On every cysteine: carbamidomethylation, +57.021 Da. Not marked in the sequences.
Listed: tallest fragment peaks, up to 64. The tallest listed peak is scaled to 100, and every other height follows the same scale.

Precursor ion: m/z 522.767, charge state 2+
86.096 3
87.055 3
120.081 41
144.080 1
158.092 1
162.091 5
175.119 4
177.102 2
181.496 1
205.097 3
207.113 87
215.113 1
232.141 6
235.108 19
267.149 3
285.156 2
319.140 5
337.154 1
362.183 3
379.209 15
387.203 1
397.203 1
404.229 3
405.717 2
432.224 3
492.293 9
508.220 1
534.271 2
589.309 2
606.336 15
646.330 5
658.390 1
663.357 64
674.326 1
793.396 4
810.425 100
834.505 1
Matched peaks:
m/z 175.119: y1
m/z 232.141: y2
m/z 379.209: y3
m/z 492.293: y4
m/z 606.336: y5
m/z 663.357: y6
m/z 810.425: y7
m/z 405.717: y7^2
m/z 235.108: b2
m/z 158.092: y1-17
m/z 215.113: y2-17
m/z 362.183: y3-17
m/z 589.309: y5-17
m/z 646.330: y6-17
m/z 793.396: y7-17
m/z 397.203: y7-17^2
m/z 207.113: a2
m/z 177.102: internal FG-28
m/z 205.097: internal FG
m/z 285.156: internal GNL
m/z 319.140: internal FGN
m/z 432.224: internal FGNL
m/z 86.096: immonium L/I
m/z 87.055: immonium N
m/z 120.081: immonium F
Best hit: SFFGNLFGR, 99%
Molecular formula: C50H69N13O12
Theoretical neutral mass: 1043.5189 Da
Explained intensity: 95%
Protein match: Uncharacterized protein (TGME49_217680, S8EUV4)
Location: 803-811
Species: Toxoplasma gondii
Observed mass: 1043.519 Da
Residues whose order the peaks leave open: S1-F2

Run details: The sample originates from Toxoplasma gondii ME49. Sample details: strain: ME49; extract: in-gel tryptic digest. For digestion, trypsin was used. Mass spectrometer used: Orbitrap Eclipse.